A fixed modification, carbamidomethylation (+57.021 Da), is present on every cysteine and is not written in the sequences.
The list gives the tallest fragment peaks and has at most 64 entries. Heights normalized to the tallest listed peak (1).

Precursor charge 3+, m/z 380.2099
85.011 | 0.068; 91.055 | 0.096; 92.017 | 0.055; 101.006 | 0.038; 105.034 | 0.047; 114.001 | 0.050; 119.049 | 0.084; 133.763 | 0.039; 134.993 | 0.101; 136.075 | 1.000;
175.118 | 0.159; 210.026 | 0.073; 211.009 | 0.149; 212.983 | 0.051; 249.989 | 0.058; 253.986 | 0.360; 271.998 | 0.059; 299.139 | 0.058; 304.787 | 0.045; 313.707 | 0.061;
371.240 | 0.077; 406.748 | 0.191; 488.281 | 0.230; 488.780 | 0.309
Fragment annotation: 136.08 immonium Y, 488.28 y7(2+), 406.75 y6(2+), 175.12 y1, 371.24 y3, 313.71 y5(2+), 299.14 a2
Sequence: YYWRVPVR (prob. 0.99)
Elemental formula: C56H79N15O11
Calculated monoisotopic mass: 1137.6083 Da
Precursor mass error: -0.4 ppm
Intensity explained: 51%
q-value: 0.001
Residues whose order the peaks leave open: R4-V5, P6-V7

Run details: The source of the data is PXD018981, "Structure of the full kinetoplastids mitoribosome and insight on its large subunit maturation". Species in the dataset: Leishmania tarentolae and Trypanosoma cruzi cruzi. Protein cleavage by trypsin. Instrument: Q Exactive.